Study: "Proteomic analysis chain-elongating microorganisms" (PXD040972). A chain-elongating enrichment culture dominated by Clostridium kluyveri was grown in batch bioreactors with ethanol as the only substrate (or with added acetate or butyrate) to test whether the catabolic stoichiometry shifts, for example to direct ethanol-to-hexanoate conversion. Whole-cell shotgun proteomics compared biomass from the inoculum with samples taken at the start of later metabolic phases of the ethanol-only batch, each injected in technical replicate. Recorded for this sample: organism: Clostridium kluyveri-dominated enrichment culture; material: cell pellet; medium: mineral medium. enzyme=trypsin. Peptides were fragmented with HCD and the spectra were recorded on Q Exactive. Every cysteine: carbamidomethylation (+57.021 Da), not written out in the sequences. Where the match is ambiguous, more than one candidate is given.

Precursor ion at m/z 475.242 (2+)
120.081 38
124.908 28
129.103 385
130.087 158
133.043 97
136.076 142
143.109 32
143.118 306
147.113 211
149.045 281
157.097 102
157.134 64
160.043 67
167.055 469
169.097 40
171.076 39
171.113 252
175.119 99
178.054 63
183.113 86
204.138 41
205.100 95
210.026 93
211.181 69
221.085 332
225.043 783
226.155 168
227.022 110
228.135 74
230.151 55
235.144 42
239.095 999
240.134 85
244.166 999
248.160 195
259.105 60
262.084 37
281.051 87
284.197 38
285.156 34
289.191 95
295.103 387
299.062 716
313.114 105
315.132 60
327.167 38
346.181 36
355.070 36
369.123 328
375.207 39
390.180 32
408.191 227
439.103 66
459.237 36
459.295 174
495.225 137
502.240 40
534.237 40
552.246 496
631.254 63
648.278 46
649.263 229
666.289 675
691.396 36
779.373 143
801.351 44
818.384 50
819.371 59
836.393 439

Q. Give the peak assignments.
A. {"129.10": "y1-H2O", "130.09": "y1-NH3", "133.04": "imm C(cam)", "143.12": "a2", "147.11": "y1", "171.11": "b2", "230.15": "y2-H2O", "248.16": "y2", "259.11": "NGS internal", "284.20": "b3", "285.16": "GLN internal", "390.18": "y3-H2O", "408.19": "y3", "495.23": "y4", "534.24": "y5-H2O", "552.25": "y5", "648.28": "y6-H2O", "649.26": "y6-NH3", "666.29": "y6", "779.37": "y7", "818.38": "y8-H2O", "819.37": "y8-NH3", "836.39": "y8"}

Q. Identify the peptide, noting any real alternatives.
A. LGLNGSCTK
P(correct): 99%

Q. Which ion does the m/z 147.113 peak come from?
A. That peak, m/z 147.113, is y1: the last residue (K), charge 1+.

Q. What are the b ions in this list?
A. b2 and b3.

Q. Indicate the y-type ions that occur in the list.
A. y1, y2, y3, y4, y5, y6, y7 and y8.

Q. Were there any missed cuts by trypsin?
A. Zero.